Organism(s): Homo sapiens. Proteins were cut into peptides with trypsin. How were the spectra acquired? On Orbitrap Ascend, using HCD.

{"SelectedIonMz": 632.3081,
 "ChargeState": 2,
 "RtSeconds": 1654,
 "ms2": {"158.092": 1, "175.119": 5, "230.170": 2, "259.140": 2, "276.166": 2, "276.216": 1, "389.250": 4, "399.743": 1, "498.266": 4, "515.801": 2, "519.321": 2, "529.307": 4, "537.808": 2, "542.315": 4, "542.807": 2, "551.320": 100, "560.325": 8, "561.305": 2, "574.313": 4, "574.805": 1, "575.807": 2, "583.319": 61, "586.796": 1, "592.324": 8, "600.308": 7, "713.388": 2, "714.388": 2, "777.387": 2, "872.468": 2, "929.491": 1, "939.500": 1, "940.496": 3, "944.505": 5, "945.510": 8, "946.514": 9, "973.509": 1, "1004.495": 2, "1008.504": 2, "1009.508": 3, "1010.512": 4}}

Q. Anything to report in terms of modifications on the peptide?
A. Yes, the peptide is modified: a TMTpro tag on the N-terminus, oxidation on M1 and phosphorylation on T5.

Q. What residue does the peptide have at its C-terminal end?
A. Arginine [R].

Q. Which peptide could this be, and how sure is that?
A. [TMTpro]-M[Oxidation]ANGT[Phospho]LTR
Reliability: confident

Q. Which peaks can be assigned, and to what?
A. 158.092 -> y1-NH3, 175.119 -> y1, 259.140 -> y2-NH3, 276.166 -> y2, 389.250 -> y3, 529.307 -> y5-H3PO4, 583.319 -> prec-H3PO4 2+, 600.308 -> prec-CH4SO 2+, 714.388 -> y7-H3PO4, 777.387 -> b5-H3PO4

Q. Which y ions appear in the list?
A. y1, y2 and y3.